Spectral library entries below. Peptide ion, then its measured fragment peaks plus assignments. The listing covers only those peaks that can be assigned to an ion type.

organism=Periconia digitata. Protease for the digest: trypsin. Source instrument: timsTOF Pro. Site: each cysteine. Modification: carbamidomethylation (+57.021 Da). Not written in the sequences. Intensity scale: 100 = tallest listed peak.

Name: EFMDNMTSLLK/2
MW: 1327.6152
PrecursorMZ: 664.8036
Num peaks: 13
249.121 14 a2
277.115 12 b2
373.277 8 y3
523.176 6 b4
561.356 28 y5
692.396 37 y6
750.250 7 b6-H2O
806.440 60 y7
903.452 8 y8-H2O
921.465 97 y8
1035.466 14 y9-NH3
1052.504 100 y9
1181.561 7 y10-H2O
Certainty: confident